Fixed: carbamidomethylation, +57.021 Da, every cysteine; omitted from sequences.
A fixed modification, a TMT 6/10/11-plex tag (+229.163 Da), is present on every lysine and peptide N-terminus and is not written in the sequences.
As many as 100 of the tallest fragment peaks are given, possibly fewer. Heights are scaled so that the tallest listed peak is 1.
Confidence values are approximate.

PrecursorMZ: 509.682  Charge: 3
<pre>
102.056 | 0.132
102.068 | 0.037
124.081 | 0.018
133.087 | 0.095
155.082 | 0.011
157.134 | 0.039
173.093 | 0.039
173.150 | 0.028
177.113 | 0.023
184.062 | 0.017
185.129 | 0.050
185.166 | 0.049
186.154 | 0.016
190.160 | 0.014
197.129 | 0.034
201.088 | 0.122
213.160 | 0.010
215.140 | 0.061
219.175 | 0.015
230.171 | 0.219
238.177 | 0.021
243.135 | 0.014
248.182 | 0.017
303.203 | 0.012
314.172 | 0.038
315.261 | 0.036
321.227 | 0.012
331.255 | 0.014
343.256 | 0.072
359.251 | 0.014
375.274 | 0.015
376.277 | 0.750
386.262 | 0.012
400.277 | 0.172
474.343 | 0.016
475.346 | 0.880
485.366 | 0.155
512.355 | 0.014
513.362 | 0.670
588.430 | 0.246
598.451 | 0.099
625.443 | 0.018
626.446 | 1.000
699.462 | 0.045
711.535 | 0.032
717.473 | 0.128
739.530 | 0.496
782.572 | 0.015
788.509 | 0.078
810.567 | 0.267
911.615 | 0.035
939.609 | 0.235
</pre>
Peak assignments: y1 +K = 376.28, y2 +V = 475.35, y2++ = 238.18, y3 +I = 588.43, y4 +E = 717.47, y5 +A = 788.51, b1 +L = 343.26, b2 +G = 400.28, b3 +L = 513.36, b4 +I = 626.45, b5 +L = 739.53, b6 +A = 810.57, b7 +E = 939.61, y1-NH3 = 359.25, y4-H2O = 699.46, a1 = 315.26, a3 = 485.37, a4 = 598.45, a5 = 711.54, a6 = 782.57, a7 = 911.62, LA-CO internal = 157.13, AE-CO internal = 173.09, LA internal = 185.13, IV-CO internal = 185.17, AE internal = 201.09, IV internal = 213.16, EI-CO internal = 215.14, EI internal = 243.14, LAE internal = 314.17, imm. E = 102.06, cleaved tag = 230.17
Possible peptides:
1. LGLILAEIVK [99%]
Modifications: only the fixed ones; Molecular formula: C67[13C]8H133N13[15N]2O17; Theoretical neutral mass: 1526.0213 Da; Intensity explained: 93%; Protein: Trigger factor (tig, Q0KBK5); Residues: 362-371; Species: Cupriavidus necator; Precursor neutral mass: 1526.024 Da; Order not fixed by the main ion series: none

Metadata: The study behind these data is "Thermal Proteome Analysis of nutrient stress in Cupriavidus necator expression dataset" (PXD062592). Taxon: Cupriavidus necator H16. The peptides come from proteins digested with trypsin. Instrument = Q Exactive. The peak lists were processed by MaxQuant, which moves fragments of known charge to their 1+ m/z.